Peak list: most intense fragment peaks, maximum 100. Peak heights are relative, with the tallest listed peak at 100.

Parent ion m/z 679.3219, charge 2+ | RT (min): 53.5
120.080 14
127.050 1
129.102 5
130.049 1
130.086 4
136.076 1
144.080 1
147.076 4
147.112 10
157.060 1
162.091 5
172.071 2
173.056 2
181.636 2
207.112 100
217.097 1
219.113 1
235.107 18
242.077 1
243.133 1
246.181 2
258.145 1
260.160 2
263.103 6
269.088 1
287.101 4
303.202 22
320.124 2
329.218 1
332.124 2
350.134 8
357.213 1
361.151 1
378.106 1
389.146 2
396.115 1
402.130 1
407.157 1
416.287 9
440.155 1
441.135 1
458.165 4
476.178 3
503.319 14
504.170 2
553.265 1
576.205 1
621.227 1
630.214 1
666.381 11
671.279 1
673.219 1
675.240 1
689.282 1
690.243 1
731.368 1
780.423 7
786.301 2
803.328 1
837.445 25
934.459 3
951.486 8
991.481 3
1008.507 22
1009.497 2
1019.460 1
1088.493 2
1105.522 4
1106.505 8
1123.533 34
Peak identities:
ion	m/z
y1 +K	147.112
y2 +V	246.181
y3 +G	303.202
y4 +I	416.287
y5 +S	503.319
y6 +Y	666.381
y7 +N	780.423
y8 +G	837.445
y9 +N	951.486
y10 +G	1008.507
y11 +D	1123.533
b2 +SF	235.107
b3 +D	350.134
b4 +G	407.157
y1-H2O	129.102
y1-NH3	130.086
y9-NH3	934.459
y10-NH3	991.481
y11-H2O	1105.522
y11-NH3	1106.505
y11-H2O(2+)	553.265
b2-H2O	217.097
b3-H2O	332.124
b4-H2O	389.146
b5-NH3	504.170
b7-NH3	675.240
a2	207.112
internal GN	172.071
internal DG	173.056
internal SIG	258.145
internal FD	263.103
internal DGN	287.101
internal FDG	320.124
internal SIGV	357.213
imm. F	120.080
imm. Y	136.076
Candidates, best first:
1) SFDGNGNYSIGVK, 99%
Elemental formula: C59H88N16O21 | Calculated monoisotopic mass: 1356.6310 Da | Mass error: -1.3 ppm | Bonds covered: 11 of 12 | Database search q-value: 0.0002 | Protein: Large ribosomal subunit protein uL5c (RPL5, O04603) | Position in protein: 176-188 | Observed mass: 1356.629 Da | Specificity: one end was not made by the enzyme | Residues the ladder does not order: S1-F2

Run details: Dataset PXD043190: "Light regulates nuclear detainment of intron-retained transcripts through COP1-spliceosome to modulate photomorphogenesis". Source species: Arabidopsis thaliana. Conditions of this sample: genotype: DCS2 overexpression (YFP tag); treatment: immunoprecipitation bait DCS2 (YFP tag). Digestion of the proteins employed trypsin. Note that the data were acquired on Orbitrap Fusion with HCD fragmentation.